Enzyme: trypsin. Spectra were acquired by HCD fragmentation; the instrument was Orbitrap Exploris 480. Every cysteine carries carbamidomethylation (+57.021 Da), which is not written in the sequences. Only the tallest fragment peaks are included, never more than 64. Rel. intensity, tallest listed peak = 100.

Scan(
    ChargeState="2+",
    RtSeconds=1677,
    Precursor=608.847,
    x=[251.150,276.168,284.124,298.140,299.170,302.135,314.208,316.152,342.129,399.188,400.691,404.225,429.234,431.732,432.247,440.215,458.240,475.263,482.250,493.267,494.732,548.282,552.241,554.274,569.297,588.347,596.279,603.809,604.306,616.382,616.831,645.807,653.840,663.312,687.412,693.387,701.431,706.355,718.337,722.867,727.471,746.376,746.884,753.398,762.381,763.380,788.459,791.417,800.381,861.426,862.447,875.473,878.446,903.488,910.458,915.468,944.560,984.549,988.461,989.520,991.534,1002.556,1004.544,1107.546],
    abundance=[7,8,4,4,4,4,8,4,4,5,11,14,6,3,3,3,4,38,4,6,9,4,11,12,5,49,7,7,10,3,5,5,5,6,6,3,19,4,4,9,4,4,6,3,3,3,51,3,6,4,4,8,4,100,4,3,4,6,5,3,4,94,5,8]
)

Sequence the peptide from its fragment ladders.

Given a precursor m/z of 608.847 and a charge of 2+, the neutral mass equals 1215.679 Da.

y ions read from the C-terminal end; the starting point is water plus a proton (19.018):
y2 276.168: +257.150 = a mass that would fit E + K, or R + T
y3 404.225: +128.057 = Q
y4 475.263: +71.038 = A
y5 588.347: +113.084 = L/I
y6 701.431: +113.084 = L/I
y7 788.459: +87.028 = S
y8 903.488: +115.029 = D
y9 1002.556: +99.068 = V
Intact peptide (MH+) less the final y ion: 214.13 = a mass that would fit L/I + T

The b series is read from the N-terminus and starts from a proton (1.007):
b 314.208: +313.201 = a gap, left open
b 429.234: +115.026 = D

What the steps support is <214.13>VDSLLAQ<257.150>; they leave the rest open. L stands for leucine or isoleucine, which have the same mass.

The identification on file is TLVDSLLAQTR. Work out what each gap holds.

214.13 = TL (calculated 214.132)
257.150 = TR (calculated 257.149)
Peptide mass: 1215.682 Da (calculated).

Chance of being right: 99%
Peak assignments: 903.488 (y8) | 1002.556 (y9) | 788.459 (y7) | 588.347 (y5) | 475.263 (y4) | 701.431 (y6) | 404.225 (y3) | 276.168 (y2) | 314.208 (b3) | 493.267 (y9-NH3++) | 429.234 (b4) | 984.549 (y9-H2O) | 316.152 (internal DSL) | 458.240 (y4-NH3) | 298.140 (internal DSL-H2O) | 302.135 (internal VDS) | 284.124 (internal VDS-H2O)